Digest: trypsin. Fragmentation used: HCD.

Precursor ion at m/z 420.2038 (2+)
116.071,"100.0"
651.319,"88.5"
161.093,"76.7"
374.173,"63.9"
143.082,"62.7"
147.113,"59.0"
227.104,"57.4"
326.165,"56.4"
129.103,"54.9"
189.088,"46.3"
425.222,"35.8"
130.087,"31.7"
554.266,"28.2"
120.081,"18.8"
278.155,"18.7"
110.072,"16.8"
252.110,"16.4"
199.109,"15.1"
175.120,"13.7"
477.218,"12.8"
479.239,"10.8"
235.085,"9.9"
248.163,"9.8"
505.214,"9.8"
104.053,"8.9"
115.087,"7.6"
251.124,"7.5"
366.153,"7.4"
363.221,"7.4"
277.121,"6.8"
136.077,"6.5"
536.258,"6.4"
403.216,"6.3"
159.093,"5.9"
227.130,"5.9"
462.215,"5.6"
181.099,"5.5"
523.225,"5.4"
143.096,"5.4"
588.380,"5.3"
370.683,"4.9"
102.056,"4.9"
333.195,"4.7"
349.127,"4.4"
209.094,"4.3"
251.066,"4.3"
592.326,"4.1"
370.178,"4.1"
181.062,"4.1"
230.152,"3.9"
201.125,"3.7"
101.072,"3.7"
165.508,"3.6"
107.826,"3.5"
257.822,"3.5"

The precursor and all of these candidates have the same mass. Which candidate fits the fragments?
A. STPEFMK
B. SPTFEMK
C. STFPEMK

Answer: A
The number of matched b and y ions is 7 for A, 3 for B and 5 for C.

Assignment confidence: near certain
Fragment matches: 651.319 = y5, 161.093 = a2, 374.173 = internal PEF, 147.113 = y1, 227.104 = internal PE, 326.165 = y5^2+, 129.103 = y1-H2O, 189.088 = b2, 425.222 = y3, 130.087 = y1-NH3, 554.266 = y4, 120.081 = Imm-F, 278.155 = y2, 199.109 = internal TP, 505.214 = internal PEFM, 104.053 = Imm-M, 277.121 = internal EF, 536.258 = y4-H2O, 181.099 = internal TP-H2O, 102.056 = Imm-E, 209.094 = internal PE-H2O